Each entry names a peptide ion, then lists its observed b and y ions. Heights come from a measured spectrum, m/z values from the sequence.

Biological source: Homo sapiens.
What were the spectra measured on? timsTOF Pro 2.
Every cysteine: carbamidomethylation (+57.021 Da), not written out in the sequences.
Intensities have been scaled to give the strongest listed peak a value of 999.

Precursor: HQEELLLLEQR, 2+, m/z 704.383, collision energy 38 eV
266.125|954 b2,
395.167|999 b3,
545.304|409 y4,
658.388|651 y5,
750.378|908 b6,
771.472|681 y6,
863.462|545 b7,
884.556|954 y7,
1013.599|136 y8,
1142.642|530 y9,
1270.700|605 y10

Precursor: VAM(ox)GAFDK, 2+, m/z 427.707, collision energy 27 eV
262.140|219 y2,
318.148|510 b3,
409.208|365 y3,
480.245|525 y4,
537.267|875 y5,
593.275|678 b6,
684.302|860 y6,
755.339|999 y7

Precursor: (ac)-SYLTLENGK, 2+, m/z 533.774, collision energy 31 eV
293.113|337 b2,
318.177|509 y3,
406.197|562 b3,
447.220|582 y4,
560.304|496 y5,
661.352|999 y6,
774.436|192 y7

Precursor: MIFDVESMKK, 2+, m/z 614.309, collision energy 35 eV
245.132|368 b2,
493.280|833 y4,
507.227|394 b4,
622.323|683 y5,
721.391|456 y6,
836.418|762 y7,
983.487|999 y8,
1096.571|430 y9

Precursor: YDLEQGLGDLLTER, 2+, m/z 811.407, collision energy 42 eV
279.098|567 b2,
304.162|493 y2,
392.182|493 b3,
405.209|370 y3,
518.293|999 y4,
521.224|475 b4,
631.377|524 y5,
649.283|432 b5,
706.304|253 b6,
746.404|524 y6,
803.426|703 y7,
819.388|278 b7,
876.410|308 b8,
916.510|438 y8,
973.531|684 y9,
991.437|339 b9,
1101.590|395 y10,
1104.521|210 b10,
1230.632|617 y11,
1343.717|339 y12,
1458.743|62 y13

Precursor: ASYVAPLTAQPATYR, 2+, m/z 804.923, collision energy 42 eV
322.140|745 b3,
421.208|631 b4,
492.245|74 b5,
607.320|704 y5,
735.378|532 y6,
803.430|475 b8,
806.416|295 y7,
907.463|581 y8,
1002.525|745 b10,
1020.547|393 y9,
1117.600|819 y10,
1170.615|344 b12,
1188.637|999 y11,
1287.706|459 y12

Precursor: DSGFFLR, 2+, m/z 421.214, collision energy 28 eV
288.203|179 y2,
407.156|369 b4,
435.271|461 y3,
582.340|451 y4,
639.361|999 y5,
726.393|149 y6

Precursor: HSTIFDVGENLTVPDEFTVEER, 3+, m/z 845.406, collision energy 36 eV
304.162|265 y2,
326.146|383 b3,
433.204|296 y3,
439.230|719 b4,
493.733|430 b9++,
532.273|324 y4,
550.754|351 b10++,
561.259|446 y9++,
586.298|351 b5,
607.296|348 b11++,
610.793|604 y10++,
633.320|209 y5,
657.820|580 b12++,
701.325|387 b6,
707.354|348 b13++,
717.859|296 y12++,
780.389|118 y6,
800.394|265 b7,
857.415|154 b8,
877.915|221 b16++,
909.431|111 y7,
986.458|134 b9,
1024.458|170 y8,
1051.507|213 b19++,
1100.501|241 b10,
1121.511|999 y9,
1213.585|99 b11,
1220.579|241 y10,
1314.632|328 b12,
1321.627|316 y11,
1413.701|221 b13

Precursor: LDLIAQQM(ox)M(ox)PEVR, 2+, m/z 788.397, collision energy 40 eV
229.118|597 b2,
274.187|168 y2,
342.202|999 b3,
403.230|251 y3,
455.286|305 b4,
500.283|448 y4,
526.324|348 b5,
647.318|577 y5,
654.382|160 b6,
782.441|177 b7,
794.354|263 y6,
922.412|277 y7,
929.476|245 b8,
1050.471|348 y8,
1076.511|297 b9,
1121.508|462 y9,
1173.564|34 b10,
1234.592|143 y10,
1302.607|283 b11,
1347.676|29 y11,
1401.675|285 b12

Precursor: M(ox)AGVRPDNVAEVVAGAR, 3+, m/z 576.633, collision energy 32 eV
276.101|572 b3,
303.178|328 y3,
374.215|572 y4,
429.200|344 b8++,
473.283|522 y5,
478.735|549 b9++,
514.253|621 b10++,
572.352|833 y6,
578.774|427 b11++,
628.324|688 b6,
677.365|999 y13++,
701.394|738 y7,
726.900|533 y14++,
743.350|239 b7,
755.410|599 y15++,
772.431|500 y8,
857.393|361 b8,
956.462|211 b9,
985.543|55 y10,
1027.499|433 b10,
1156.542|250 b11,
1255.610|539 b12

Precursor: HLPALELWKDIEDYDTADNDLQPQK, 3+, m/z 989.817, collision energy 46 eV
251.150|323 b2,
372.224|593 y3,
500.283|645 y4,
602.330|229 b10++,
613.367|677 y5,
957.464|458 y8,
1004.461|718 y17++,
1218.564|884 y20++,
1359.151|562 y23++,
1407.639|999 y12

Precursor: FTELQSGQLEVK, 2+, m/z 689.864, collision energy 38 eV
375.224|776 y3,
488.308|863 y4,
673.388|233 y6,
706.341|640 b6,
760.420|999 y7,
888.479|834 y8,
1001.563|456 y9

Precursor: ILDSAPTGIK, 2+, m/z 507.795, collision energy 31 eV
500.271|905 b5,
673.388|489 y7,
698.372|666 b7,
788.415|999 y8,
901.499|770 y9